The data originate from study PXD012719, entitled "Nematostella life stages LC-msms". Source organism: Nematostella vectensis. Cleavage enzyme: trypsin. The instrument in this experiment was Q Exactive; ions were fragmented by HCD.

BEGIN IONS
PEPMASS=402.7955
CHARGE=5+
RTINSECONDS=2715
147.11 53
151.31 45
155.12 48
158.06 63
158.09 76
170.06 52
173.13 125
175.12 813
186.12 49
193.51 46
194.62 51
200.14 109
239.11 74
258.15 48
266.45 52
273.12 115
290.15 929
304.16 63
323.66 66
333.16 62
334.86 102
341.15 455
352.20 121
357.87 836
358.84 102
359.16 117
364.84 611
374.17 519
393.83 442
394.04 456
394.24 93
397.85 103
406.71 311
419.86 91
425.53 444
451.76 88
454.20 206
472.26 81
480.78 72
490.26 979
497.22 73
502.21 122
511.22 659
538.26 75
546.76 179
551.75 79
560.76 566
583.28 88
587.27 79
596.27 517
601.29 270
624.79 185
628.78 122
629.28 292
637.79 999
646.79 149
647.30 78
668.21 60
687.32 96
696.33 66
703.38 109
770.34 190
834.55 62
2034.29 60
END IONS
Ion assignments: 175.12 is y1, 290.15 is y2, 490.26 is y4, 239.11 is b2, 770.34 is b6, 454.20 is b7++, 511.22 is b8++, 341.15 is b8+++, 560.76 is b9++, 374.17 is b9+++, 596.27 is b10++, 397.85 is b10+++, 696.33 is b12++, 158.09 is y1-NH3, 273.12 is y2-NH3, 601.29 is y5-H2O, 502.21 is b8-H2O++, 551.75 is b9-H2O++, 587.27 is b10-H2O++, 637.79 is b11-H2O++
Interpretation: HTQEHHHNVATVESLDR
Assignment confidence: confident, 99%
Alternatives: none in contention
Mods: none
Formula: C83H128N30O29
Mass error: -2.6 ppm
Matched intensity: 54%
Backbone bonds with an ion: 10 of 16
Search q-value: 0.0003
Protein match: UspA domain-containing protein (NEMVEDRAFT_v1g246422, A7SNQ4)
Protein's organism: Nematostella vectensis
Residues the ladder does not order: H1-T2, Q3-H6, T11-V12, S14-L15